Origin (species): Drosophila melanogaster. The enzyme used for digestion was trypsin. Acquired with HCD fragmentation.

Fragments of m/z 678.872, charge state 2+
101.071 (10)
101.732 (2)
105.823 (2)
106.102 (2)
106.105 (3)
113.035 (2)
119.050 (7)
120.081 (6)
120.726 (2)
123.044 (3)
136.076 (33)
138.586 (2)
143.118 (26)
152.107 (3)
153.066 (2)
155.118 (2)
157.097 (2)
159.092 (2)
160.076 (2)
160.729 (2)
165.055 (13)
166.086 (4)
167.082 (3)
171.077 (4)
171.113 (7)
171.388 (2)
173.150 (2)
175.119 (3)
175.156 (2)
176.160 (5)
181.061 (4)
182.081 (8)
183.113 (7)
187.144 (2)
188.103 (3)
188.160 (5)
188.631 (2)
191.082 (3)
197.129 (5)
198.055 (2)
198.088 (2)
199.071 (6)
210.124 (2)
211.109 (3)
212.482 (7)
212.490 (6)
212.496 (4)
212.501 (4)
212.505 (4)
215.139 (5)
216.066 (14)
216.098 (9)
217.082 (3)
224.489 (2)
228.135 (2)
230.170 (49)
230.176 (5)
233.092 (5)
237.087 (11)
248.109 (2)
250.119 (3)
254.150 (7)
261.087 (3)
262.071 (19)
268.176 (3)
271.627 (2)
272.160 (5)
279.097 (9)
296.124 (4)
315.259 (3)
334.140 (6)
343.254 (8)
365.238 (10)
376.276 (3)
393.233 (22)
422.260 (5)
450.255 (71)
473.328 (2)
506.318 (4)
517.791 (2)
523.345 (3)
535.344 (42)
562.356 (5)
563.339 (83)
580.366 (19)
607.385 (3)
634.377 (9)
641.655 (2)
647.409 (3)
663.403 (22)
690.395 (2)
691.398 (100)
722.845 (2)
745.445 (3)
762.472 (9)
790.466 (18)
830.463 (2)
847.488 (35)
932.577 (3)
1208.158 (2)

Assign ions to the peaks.
182.081 y1 +Y, 296.124 y2 +N, 393.233 b1 +(tmt)-Y, 450.255 b2 +G, 563.339 b3 +I, 691.398 b4 +Q, 790.466 b5 +V, 847.488 b6 +G, 279.097 y2-NH3, 830.463 b6-NH3, 365.238 a1, 422.260 a2, 535.344 a3, 663.403 a4, 762.472 a5, 143.118 GI-CO internal, 157.097 VG internal, 171.113 GI internal, 187.144 LT-CO internal, 188.103 TN-CO internal, 197.129 LT-H2O internal, 198.088 TN-H2O internal, 215.139 LT internal, 216.098 TN internal, 228.135 QV internal, 254.150 GLT-H2O internal, 272.160 GLT internal, 101.071 imm Q, 136.076 imm Y, 230.170 cleaved tag

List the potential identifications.
(tmt)-YGIQVGLTNY (confidence 99%)

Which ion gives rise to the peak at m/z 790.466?
m/z 790.466, ion b5, the first 5 residues (YGIQV), charge 1+.

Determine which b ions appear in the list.
b1, b2, b3, b4, b5 and b6.